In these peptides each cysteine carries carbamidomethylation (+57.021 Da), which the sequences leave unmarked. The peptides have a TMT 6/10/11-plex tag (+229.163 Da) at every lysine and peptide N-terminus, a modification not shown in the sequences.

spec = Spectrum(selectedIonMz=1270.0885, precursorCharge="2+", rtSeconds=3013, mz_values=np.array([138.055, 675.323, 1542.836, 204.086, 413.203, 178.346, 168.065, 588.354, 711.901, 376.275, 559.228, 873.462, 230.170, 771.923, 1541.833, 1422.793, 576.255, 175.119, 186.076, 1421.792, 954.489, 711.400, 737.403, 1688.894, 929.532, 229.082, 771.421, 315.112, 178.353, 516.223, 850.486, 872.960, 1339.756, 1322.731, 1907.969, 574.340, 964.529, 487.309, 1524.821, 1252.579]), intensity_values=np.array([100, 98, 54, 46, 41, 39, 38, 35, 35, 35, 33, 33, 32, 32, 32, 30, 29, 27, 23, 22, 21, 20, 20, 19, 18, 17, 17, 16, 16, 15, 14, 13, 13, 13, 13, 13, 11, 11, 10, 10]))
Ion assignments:
y1: 175.119
b3: 487.309
b4: 574.340
b5: 737.403
b6: 850.486
b7: 964.529
oxonium HexNAc fragment: 138.055
oxonium HexNAc-2H2O: 168.065
oxonium HexNAc-H2O: 186.076
oxonium HexNAc: 204.086
Y1²⁺: 771.421
Y2²⁺: 872.960
Y1: 1541.833
tag ion: 230.170
Y1 13C: 1542.836
Rank 1: GSLSYLN(HexNAc2Hex4Fuc1)VTR (confidence 90%)
Modifications: an N-glycan of composition HexNAc2Hex4Fuc1 on N7; Formula: C102[13C]4H176N17[15N]O52; Monoisotopic mass: 2538.1786 Da; Mass error: -6.3 ppm; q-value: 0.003; From protein: Cathepsin D (CTSD, P07339); Protein positions: 257-266; Neutral mass: 2538.162 Da

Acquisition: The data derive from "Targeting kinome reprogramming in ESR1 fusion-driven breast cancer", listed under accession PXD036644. Species in the dataset: Homo sapiens and Mus musculus. The sample: material: patient-derived xenograft tumor; clinical group: ER-positive breast cancer; fraction: 05. Enzyme used for proteolysis: trypsin. How were the spectra acquired? On LTQ Orbitrap, using HCD.